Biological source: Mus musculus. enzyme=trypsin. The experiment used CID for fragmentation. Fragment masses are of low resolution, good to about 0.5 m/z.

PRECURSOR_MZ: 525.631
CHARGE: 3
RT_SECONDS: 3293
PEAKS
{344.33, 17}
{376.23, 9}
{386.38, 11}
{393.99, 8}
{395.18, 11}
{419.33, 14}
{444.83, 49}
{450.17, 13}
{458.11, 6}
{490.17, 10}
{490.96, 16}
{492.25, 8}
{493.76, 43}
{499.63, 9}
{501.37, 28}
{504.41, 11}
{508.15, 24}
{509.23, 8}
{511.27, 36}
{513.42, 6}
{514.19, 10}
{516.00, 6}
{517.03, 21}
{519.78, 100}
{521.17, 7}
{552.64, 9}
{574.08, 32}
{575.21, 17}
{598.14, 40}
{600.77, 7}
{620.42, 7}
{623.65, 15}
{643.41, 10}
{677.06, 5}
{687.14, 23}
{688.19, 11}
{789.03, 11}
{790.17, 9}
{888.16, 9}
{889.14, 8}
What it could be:
  (tmt)-NVMLVLGY(ph)K(tmt) [55%]
Fragment assignments: b4(2+) at 344.33, y1 at 376.23, y4(2+) at 395.18, y5(2+) at 444.83, b6(2+) at 450.17, y6(2+) at 501.37, precursor-18(3+) at 519.78, b3 at 574.08, b4 at 687.14, b4 iso1 at 688.19, y4 at 789.03, y5 at 888.16